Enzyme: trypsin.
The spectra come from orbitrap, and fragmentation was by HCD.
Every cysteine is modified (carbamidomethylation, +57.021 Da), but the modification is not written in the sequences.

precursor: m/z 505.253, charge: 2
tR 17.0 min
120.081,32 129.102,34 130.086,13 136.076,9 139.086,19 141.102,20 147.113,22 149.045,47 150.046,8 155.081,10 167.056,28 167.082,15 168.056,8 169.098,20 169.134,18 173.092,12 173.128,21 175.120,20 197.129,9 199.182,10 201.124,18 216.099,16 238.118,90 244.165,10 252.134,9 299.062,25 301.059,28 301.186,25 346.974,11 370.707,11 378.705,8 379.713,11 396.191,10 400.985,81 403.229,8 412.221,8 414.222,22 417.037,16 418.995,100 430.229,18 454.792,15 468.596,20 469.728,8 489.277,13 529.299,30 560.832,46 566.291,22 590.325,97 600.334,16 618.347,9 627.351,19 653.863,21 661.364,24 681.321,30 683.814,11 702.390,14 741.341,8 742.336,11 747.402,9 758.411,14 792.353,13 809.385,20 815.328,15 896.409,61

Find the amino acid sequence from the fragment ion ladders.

The precursor ion (m/z 505.253, charge 2+) has a neutral mass of 1008.491 Da.

For the y series, read from the C-terminus and start from water plus a proton (19.018):
y1 175.120: +156.102 = R
y3 403.229: +228.109 = a gap that fits D + L/I, or E + V, or M + P (order open)
y4 566.291: +163.062 = Y
y5 681.321: +115.030 = D
y6 809.385: +128.064 = Q
y7 896.409: +87.024 = S
How far from the last y ion to MH+? 113.09 = L/I

That gives LSQDY{228.109}R; these steps do not settle the rest. Each L may be isoleucine.

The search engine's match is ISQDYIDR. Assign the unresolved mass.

ID accounts for the 228.109 gap (calc. 228.111).
Peptide mass: 1008.488 Da (calculated).

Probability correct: 0.99
Identified fragments: 896.409: y7 | 681.321: y5 | 301.186: a3 | 566.291: y4 | 173.128: a2 | 175.120: y1 | 809.385: y6 | 201.124: b2 | 792.353: y6-NH3 | 396.191: y6-H2O++ | 136.076: immonium Y | 403.229: y3